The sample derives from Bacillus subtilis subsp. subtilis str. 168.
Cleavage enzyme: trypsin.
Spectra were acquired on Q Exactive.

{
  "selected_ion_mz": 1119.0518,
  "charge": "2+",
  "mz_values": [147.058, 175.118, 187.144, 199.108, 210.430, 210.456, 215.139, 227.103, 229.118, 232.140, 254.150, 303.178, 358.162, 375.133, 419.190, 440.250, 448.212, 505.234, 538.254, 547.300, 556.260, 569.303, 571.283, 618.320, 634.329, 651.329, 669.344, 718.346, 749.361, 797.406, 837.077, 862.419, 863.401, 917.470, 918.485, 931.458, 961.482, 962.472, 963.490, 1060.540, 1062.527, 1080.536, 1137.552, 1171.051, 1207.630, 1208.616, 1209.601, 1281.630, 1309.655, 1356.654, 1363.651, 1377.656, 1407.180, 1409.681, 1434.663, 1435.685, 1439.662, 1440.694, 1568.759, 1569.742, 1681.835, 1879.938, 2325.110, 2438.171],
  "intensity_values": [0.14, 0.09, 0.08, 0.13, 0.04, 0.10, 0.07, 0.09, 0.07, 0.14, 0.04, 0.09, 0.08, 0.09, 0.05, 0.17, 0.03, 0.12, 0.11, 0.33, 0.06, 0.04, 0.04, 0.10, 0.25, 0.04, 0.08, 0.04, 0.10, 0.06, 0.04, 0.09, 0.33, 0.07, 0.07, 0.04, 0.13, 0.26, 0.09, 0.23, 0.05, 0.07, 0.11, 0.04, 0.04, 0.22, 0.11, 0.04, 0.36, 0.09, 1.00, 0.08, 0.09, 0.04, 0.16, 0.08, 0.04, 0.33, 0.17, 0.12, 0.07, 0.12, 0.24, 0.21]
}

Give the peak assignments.
y1	175.118
int TL-CO	187.144
int PT	199.108
int TL	215.139
int EP	227.103
b2	229.118
y2	232.140
y3	303.178
b3	358.162
int PTLQ	440.250
b5-H2O	538.254
y5	547.300
b5	556.260
y6	634.329
b6-H2O	651.329
b6	669.344
y7	749.361
b7	797.406
y8	863.401
y17-H2O 2+	931.458
y9	962.472
y11	1208.616
y12	1309.655
y13	1440.694
y14	1568.759
y15	1681.835
y17	1879.938

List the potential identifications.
{"IDEPTLQMTFVVNN(+0.98)SPFAGR": "98%"}